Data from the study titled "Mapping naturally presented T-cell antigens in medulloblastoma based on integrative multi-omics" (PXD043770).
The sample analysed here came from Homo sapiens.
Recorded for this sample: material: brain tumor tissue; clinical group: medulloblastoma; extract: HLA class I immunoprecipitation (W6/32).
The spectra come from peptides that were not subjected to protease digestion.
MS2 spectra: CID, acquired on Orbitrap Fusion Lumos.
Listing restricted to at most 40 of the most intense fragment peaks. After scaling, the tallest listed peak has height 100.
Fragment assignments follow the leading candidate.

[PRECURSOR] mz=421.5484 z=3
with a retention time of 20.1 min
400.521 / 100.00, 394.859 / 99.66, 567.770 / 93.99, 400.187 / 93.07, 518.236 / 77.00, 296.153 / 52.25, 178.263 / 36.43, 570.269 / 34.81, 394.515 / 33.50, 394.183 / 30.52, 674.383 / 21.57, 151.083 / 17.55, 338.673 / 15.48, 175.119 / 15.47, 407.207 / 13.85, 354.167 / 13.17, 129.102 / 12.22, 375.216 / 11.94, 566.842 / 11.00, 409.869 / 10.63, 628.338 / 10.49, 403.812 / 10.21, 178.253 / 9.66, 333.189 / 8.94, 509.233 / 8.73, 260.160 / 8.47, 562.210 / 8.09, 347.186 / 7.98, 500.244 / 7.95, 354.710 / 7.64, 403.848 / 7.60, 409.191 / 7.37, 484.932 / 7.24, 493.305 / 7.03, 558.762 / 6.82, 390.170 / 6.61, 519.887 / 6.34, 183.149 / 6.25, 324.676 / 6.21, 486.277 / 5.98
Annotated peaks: y1 175.119 | y3 407.207 | y4 570.269 | y5^2 354.167 | y9^2 518.236 | y10^2 567.770 | b7^2 347.186 | y7-H2O^2 409.191 | y9-H2O^2 509.233 | y10-H2O^2 558.762 | b7-NH3^2 338.673
First choice: KVAEAGHYTMR
How sure: high, 99%
PTMs: none; Monoisotopic mass: 1261.6237 Da; Precursor error: -0.3 ppm; Cleavages seen: 6 of 10; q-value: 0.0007